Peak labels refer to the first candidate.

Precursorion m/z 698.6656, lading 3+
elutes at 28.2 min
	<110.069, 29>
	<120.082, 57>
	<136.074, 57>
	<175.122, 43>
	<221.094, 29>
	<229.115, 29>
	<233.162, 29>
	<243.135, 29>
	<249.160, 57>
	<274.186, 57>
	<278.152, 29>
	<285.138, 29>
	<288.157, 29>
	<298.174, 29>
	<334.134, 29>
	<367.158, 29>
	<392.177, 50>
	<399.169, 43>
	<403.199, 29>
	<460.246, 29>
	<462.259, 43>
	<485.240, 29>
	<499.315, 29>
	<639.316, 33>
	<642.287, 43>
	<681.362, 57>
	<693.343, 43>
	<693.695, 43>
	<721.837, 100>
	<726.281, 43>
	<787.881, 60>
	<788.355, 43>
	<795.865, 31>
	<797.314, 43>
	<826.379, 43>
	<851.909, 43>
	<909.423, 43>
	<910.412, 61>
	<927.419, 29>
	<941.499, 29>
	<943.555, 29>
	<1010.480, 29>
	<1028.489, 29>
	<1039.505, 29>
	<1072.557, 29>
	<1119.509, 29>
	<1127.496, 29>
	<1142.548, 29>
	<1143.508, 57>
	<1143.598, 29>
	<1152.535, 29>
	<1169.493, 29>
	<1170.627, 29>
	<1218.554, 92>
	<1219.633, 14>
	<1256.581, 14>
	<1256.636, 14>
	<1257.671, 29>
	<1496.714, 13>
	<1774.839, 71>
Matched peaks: immonium H (110.07); immonium F (120.08); immonium Y (136.07); y1 (175.12); a2 (249.16); y2 (274.19); b3 (392.18); y4 (460.25); y13++ (721.84); y7 (826.38); y15++ (851.91); y16++ (909.42); y8-NH3 (910.41); y8 (927.42); y9-H2O (1010.48); y9 (1028.49); y10 (1143.51); y11 (1256.58)
Rank 1: IYDLFGELDTTNDHADVR [99%]
Mods: none; Formula: C91H136N24O33; Explained intensity: 36%; Observed mass: 2092.975 Da; Residues the ladder does not order: I1-Y2, L4-F5, G6-E7, N12-H14, A15-D16

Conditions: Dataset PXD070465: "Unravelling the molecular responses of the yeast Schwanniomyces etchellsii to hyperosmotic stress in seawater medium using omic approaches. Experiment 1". Conditions of this sample: organism: Schwanniomyces etchellsii; strain: CECT 11406; material: yeast cells. Digestion enzyme: trypsin. The data come from TripleTOF 6600+.